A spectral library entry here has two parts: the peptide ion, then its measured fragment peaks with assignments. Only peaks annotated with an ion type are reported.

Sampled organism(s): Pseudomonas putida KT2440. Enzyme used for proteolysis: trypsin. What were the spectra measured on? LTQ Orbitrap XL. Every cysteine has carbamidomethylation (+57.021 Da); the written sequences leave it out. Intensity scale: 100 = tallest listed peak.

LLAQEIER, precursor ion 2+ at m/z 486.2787
86.097 | 100 imm L/I; 101.071 | 2 imm Q;
175.119 | 10 y1; 199.180 | 48 a2;
227.175 | 21 b2; 417.242 | 1 y3;
546.283 | 8 y4; 674.343 | 9 y5;
745.381 | 56 y6; 858.466 | 5 y7
Reliability: very high

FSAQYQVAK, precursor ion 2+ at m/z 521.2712
84.081 | 5 imm K-17; 101.071 | 5 imm Q;
120.081 | 100 imm F; 129.102 | 15 y1-18;
130.086 | 6 y1-17; 147.112 | 16 y1;
159.076 | 2 internal-SA; 200.102 | 4 internal-AQ;
207.112 | 34 a2; 217.097 | 14 b2-18;
218.149 | 11 y2; 235.107 | 14 b2;
288.133 | 2 b3-18; 608.338 | 15 y5;
736.401 | 5 y6; 807.432 | 23 y7;
894.468 | 18 y8
Reliability: very high